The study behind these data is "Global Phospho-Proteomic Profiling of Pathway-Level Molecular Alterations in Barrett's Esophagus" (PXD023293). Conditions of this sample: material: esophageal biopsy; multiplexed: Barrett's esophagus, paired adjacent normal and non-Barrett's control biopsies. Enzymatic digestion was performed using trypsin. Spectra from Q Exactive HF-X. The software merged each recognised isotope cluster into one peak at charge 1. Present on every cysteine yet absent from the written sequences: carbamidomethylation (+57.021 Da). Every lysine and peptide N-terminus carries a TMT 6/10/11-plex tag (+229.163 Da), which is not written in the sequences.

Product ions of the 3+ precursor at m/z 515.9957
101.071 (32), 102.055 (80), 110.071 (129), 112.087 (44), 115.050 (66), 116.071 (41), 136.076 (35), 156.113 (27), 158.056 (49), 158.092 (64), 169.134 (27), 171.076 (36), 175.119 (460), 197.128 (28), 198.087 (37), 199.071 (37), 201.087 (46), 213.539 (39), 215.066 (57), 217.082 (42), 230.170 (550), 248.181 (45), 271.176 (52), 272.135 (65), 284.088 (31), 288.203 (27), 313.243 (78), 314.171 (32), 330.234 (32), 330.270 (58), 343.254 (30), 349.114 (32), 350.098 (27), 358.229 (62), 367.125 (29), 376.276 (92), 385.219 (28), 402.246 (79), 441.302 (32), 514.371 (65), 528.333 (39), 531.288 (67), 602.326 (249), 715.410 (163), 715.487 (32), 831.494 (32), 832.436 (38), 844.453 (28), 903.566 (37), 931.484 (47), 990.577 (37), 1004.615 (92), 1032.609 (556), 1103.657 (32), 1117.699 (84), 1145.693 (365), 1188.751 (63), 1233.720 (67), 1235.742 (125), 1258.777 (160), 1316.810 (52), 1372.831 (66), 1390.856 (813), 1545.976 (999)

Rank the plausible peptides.
QKSTELLIR
Est. probability: 0.99

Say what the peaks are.
175.12 = y1 +R, 288.20 = y2 +I, 514.37 = y4 +LL, 831.49 = y7 +STE, 1188.75 = y8 +K, 358.23 = b1 +Q, 715.49 = b2 +K, 903.57 = b4 +ST, 1032.61 = b5 +E, 1145.69 = b6 +L, 1258.78 = b7 +L, 158.09 = y1-17, 271.18 = y2-17, 330.23 = a1, 1004.62 = a5, 1117.70 = a6, 1545.98 = precursor, 101.07 = immonium Q, 102.06 = immonium E, 112.09 = immonium R-17, 230.17 = intact tag

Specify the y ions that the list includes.
y1, y2, y4, y7 and y8.

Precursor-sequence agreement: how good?
Calculated m/z: 515.9958; error: -0.2 ppm.